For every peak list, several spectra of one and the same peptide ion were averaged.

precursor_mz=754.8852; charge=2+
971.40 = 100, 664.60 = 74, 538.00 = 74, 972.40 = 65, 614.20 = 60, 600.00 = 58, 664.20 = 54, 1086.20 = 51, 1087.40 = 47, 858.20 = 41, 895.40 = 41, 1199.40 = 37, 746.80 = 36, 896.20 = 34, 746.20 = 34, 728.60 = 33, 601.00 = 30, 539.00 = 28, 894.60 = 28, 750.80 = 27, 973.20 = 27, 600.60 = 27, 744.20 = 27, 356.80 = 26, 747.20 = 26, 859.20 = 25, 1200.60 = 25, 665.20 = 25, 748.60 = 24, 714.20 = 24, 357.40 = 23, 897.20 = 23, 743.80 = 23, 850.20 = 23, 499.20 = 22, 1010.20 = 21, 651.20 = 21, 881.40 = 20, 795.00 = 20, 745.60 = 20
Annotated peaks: y4 (538.00), y5 (651.20), y7 (895.40), y8 (1010.20), b5 (499.20), b6 (614.20), b8 (858.20), b9 (971.40), b10 (1086.20), b11 (1199.40), precursor-H2O++ (745.60), y4 13C (539.00), b8 13C (859.20), b9 13C (972.40), b11 13C (1200.60)
Peptide: VTAINDPFIDLQY
P(correct): 99%
Mods: none; Share of listed intensity explained: 44%; From protein: Glyceraldehyde-3-phosphate dehydrogenase 2 (gapdh-2, Q5MJ86); Location: 29-41; Protein's organism: Danio rerio

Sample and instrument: Taxon: Danio rerio. MS2 fragmentation method: CID. Expect fragment mass errors of up to 0.5 m/z.